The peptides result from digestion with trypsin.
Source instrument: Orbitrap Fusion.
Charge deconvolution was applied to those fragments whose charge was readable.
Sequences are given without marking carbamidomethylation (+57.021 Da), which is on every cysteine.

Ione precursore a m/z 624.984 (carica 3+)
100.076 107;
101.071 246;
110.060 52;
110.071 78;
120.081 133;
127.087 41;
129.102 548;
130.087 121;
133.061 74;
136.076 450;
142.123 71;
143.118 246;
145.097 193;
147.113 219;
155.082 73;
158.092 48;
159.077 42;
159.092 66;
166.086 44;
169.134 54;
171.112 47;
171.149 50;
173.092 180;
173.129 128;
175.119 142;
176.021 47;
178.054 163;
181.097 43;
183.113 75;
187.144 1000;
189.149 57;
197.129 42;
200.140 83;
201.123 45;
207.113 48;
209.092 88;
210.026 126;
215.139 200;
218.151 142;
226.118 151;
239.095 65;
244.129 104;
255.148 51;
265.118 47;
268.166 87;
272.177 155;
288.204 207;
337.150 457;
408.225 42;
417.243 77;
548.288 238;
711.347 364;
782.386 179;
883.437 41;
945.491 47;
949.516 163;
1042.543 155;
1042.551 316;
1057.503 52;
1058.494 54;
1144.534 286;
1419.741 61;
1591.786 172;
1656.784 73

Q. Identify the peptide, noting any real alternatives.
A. ATLTVDKSSSATYMELR (prob. 98%)

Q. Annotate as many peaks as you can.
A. y1 175.12; y2 288.20; y3 417.24; y4 548.29; y5 711.35; y7 883.44; y9 1057.50; y10 1144.53; b2 173.09; y1-NH3 158.09; b2-H2O 155.08; b3-H2O 268.17; a2 145.10; Imm-Y 136.08

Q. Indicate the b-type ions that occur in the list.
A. b2.